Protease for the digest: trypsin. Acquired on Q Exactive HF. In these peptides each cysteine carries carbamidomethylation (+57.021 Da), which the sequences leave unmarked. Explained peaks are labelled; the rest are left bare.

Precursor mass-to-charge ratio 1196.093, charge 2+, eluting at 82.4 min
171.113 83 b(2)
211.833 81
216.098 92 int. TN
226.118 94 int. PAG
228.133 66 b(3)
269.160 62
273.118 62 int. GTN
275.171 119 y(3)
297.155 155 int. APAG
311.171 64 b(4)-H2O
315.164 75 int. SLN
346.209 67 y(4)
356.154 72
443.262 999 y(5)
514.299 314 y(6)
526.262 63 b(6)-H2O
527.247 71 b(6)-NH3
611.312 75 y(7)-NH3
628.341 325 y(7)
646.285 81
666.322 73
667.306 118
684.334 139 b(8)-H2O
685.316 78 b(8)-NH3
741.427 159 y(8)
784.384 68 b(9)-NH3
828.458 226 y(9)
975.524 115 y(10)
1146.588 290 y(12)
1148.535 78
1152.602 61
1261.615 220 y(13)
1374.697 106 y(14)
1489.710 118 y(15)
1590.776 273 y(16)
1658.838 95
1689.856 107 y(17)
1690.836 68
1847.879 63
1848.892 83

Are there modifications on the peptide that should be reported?
No, nothing to report.

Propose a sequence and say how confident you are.
VAGTNTGTVTDIDGNFSLNAPAGAK (99%)

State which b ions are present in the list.
b2 and b3.

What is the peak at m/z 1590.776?
The signal at m/z 1590.776 is annotated y(16): the last 16 residues (TDIDGNFSLNAPAGAK), charge 1+.

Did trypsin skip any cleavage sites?
No missed cleavages.

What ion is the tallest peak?
m/z 443.262: y(5), the last 5 residues (PAGAK), charge 1+.